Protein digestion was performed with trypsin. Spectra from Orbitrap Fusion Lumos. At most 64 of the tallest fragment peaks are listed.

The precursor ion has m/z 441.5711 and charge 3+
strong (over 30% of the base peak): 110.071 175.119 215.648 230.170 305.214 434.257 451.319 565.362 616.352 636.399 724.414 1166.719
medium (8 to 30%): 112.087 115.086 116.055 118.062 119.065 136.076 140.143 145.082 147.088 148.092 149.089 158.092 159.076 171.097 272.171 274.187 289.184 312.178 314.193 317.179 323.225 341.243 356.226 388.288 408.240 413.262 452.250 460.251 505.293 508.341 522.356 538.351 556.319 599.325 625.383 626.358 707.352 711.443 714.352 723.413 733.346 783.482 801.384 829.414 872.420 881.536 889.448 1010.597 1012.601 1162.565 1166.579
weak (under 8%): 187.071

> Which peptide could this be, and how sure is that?
[+304.2071]-EASDGEVRR
Certainty: 99%

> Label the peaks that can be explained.
112.09 immonium R-NH3
158.09 y1-NH3
175.12 y1
215.65 y3²⁺
305.21 tag ion
314.19 y2-NH3
413.26 y3-NH3
434.26 b1
505.29 b2
599.33 y5-NH3
616.35 y5
707.35 b4
714.35 y6-NH3
801.38 y7-NH3
872.42 y8-NH3
889.45 y8

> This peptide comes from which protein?
DnaJ homolog subfamily C member 9 (Dnajc9, Q91WN1), residues 25 to 33.